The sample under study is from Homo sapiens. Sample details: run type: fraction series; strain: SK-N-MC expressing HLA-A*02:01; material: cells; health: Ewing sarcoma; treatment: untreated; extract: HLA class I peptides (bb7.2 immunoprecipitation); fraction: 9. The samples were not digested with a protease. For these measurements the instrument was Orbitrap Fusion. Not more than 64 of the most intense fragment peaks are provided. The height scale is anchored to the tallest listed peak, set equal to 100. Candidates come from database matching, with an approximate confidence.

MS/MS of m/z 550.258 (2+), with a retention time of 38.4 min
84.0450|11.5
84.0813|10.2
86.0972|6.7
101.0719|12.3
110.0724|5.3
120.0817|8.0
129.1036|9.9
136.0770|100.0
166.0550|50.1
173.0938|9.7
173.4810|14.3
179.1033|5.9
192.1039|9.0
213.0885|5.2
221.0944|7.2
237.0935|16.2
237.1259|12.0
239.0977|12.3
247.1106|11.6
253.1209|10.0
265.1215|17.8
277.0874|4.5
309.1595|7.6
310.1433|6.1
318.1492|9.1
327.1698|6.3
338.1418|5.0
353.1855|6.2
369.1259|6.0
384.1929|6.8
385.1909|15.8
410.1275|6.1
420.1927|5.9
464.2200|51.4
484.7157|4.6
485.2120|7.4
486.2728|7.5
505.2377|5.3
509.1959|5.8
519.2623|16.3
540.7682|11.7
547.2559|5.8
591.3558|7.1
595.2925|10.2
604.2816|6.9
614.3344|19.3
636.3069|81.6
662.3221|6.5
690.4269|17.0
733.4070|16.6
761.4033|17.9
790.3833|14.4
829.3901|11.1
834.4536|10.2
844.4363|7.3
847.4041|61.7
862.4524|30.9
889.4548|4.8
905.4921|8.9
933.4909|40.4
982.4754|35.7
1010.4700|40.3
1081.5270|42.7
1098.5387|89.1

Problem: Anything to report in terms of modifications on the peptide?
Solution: No modification to report.

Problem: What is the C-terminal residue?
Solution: Alanine, i.e. A.

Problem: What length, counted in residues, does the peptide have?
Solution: It has 10 residues.

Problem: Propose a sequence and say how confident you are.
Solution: YTAQPTQGYA
ID confidence: 99%
Close rivals: nothing close

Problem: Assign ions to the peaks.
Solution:
Imm-Q-NH3	84.0450
Imm-Q	101.0719
Imm-Y	136.0770
a2	237.1259
b2-H2O	247.1106
y2	253.1209
b2	265.1215
internal QPT-H2O	309.1595
y3	310.1433
b3-H2O	318.1492
internal QPT	327.1698
internal PTQG	384.1929
y4-H2O	420.1927
b4	464.2200
internal PTQGY	547.2559
y6	636.3069
b6	662.3221
b7	790.3833
b8-H2O	829.3901
b8	847.4041
a9	982.4754
b9	1010.4700
Likely co-fragmented peptide: RISEQFTAM[Oxidation] (2+), giving y1 166.0550, y2 237.0935, y3 338.1418, y4 485.2120, b4 486.2728, b5 614.3344, b6 761.4033, b7 862.4524, b8 933.4909